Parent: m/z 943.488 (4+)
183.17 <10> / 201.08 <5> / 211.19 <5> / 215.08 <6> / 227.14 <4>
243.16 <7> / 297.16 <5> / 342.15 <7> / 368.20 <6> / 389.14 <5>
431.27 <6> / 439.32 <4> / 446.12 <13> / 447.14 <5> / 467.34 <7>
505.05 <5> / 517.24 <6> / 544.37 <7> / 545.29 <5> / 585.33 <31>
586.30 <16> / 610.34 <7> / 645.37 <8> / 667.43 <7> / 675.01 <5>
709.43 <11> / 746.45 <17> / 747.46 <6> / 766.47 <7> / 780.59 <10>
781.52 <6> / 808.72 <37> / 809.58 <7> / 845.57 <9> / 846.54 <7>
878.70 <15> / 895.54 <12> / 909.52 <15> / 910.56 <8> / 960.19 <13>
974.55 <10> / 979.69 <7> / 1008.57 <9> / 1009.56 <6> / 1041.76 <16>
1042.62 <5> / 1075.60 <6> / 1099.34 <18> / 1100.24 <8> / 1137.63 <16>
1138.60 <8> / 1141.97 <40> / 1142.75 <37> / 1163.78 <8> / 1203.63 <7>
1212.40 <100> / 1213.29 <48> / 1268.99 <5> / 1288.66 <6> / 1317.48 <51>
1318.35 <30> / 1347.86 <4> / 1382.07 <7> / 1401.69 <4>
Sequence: IEPAQAVAEVEPLPEDYYTRPVNLTEVTTLQQR at M+1 (confidence 0.85) or something else (confidence 0.15)
Formula: C167H265N43O56; Explained intensity: 54%; Protein match: Dynactin subunit 4 (Dctn4, Q8CBY8); Precursor neutral mass: 3769.923 Da (M+1 peak)
Fragment ions: a2 215.08 | b2 243.16 | y3 431.27 | y4 544.37 | b6 610.34 | y5 645.37 | b7 709.43 | y6 746.45 | y6 M+1 747.46 | b8 780.59 | b8 M+1 781.52 | y20+++ 808.72 | y7 845.57 | y15++ or y22+++ 878.70 | b9 909.52 | b9 M+1 910.56 | y16++ 960.19 | y8 974.55 | b10 1008.57 | b10 M+1 1009.56 | y17++ 1041.76 | y9 1075.60 | y18++ 1099.34 | b11 1137.63 | b11 M+1 1138.60 | y19++ 1163.78 | y20++ 1212.40 | y21++ 1268.99 | y22++ 1317.48 | b13 1347.86 | y12 1401.69

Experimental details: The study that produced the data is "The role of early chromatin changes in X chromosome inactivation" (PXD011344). The sample was taken from Mus musculus. The sample: strain: TX1072 female embryonic stem cell line or derived clone; material: embryonic stem cell nuclear extract; extract: anti-FLAG immunoprecipitation, on-bead digest. The peptides come from proteins digested with trypsin. Measured on Orbitrap Fusion (HCD). Fragment m/z values are accurate only to about 0.5.